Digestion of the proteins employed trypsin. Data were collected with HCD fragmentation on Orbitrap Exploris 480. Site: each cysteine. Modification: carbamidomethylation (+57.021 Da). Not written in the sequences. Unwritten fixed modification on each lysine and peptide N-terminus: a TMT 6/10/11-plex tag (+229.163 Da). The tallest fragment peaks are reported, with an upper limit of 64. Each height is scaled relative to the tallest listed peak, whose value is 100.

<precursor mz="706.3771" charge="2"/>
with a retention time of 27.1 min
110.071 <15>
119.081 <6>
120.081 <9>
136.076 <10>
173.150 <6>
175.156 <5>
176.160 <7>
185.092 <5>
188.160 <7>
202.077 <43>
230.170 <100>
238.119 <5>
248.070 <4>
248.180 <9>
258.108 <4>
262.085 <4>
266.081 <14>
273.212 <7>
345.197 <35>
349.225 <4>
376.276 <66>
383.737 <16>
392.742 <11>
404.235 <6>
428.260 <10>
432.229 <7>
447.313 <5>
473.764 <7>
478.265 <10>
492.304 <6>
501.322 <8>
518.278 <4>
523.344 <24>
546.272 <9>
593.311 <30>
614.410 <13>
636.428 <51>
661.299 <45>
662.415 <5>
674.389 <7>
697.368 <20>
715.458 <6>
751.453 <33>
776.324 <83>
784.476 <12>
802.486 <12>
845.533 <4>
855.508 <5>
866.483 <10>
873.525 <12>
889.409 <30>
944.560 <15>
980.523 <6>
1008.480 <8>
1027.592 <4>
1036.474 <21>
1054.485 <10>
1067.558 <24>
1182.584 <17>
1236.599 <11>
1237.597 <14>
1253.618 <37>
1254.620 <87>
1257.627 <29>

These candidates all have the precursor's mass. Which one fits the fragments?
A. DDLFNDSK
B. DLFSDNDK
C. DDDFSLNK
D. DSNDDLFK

D.

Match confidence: 0.99
Peak identities: 120.081 immonium F | 230.170 tag ion | 345.197 b1 | 376.276 y1 | 404.235 a2 | 432.229 b2 | 518.278 a3 | 523.344 y2 | 546.272 b3 | 636.428 y3 | 661.299 b4 | 697.368 precursor-H2O 2+ | 751.453 y4 | 776.324 b5 | 866.483 y5 | 889.409 b6 | 980.523 y6 | 1008.480 a7 | 1036.474 b7 | 1067.558 y7